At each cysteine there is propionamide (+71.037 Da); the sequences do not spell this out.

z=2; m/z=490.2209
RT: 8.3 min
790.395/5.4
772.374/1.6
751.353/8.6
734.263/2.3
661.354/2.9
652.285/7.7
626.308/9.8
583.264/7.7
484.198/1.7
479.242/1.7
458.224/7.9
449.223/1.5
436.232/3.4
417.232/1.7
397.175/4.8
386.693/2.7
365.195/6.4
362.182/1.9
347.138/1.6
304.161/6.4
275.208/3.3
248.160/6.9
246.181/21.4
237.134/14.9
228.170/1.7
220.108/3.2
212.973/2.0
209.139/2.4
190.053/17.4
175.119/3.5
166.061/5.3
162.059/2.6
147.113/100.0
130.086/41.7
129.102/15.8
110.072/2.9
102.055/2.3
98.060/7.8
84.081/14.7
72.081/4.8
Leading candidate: (+42.01)-M(+15.99)EGAEEKK [very likely, 90%]
Mods: acetylation on the N-terminus and oxidation on M1; Matched intensity: 60%; Measured neutral mass: 978.427 Da; Order taken from the database: G3-E6
Annotation: {"y(1)": 147.113, "y(1)-NH3": 130.086, "b(1)": 190.053, "y(1)-H2O": 129.102, "immonium K-NH3": 84.081, "precursor-CH4SO^2+": 458.224, "y(7)": 790.395, "y(2)": 275.208, "y(6)": 661.354, "y(7)-H2O^2+": 386.693, "a(1)": 162.059, "immonium E": 102.055}

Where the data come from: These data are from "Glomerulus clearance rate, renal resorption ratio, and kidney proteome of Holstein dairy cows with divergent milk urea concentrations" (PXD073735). Organism of origin: Bos taurus. Conditions of this sample: strain: German Holstein; material: kidney cortex and medulla; medium: total mixed ration, 15% crude protein. Peptides were produced with trypsin as the protease. The mass spectrometer used for acquisition was Q Exactive HF.